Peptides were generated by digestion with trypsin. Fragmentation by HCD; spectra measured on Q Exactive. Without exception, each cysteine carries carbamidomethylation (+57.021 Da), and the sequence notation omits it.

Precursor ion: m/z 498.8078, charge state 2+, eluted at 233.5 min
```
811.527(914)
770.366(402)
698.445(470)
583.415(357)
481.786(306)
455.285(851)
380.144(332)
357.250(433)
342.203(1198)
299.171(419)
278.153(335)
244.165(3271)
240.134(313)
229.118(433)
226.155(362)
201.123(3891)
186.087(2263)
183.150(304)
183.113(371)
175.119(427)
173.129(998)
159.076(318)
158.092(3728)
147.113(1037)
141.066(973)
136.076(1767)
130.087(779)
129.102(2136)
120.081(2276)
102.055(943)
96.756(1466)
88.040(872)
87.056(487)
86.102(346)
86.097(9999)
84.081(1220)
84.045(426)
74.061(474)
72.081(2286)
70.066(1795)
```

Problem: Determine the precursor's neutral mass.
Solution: The m/z less the proton mass (1.00728), all multiplied by 2, is 995.601 Da.

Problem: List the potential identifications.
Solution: NALDIILPK [high, 99%]

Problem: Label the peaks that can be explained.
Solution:
mz,ion
70.066,P immonium
84.081,K-NH3 immonium
86.097,L/I immonium
87.056,a1
88.040,D immonium
129.102,y1-H2O
130.087,y1-NH3
147.113,y1
158.092,a2
186.087,b2
201.123,int. LD-CO
226.155,y2-H2O
229.118,int. LD
244.165,y2
299.171,b3
342.203,int. LDI
357.250,y3
455.285,int. LDII
583.415,y5
698.445,y6
811.527,y7

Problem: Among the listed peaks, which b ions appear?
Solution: b2 and b3.

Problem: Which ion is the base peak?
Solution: m/z: 86.097 | Ion: L/I immonium | Description: the immonium ion of leucine or isoleucine

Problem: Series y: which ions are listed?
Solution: y1, y2, y3, y5, y6 and y7.

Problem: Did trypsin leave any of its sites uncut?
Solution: Missed sites: 0.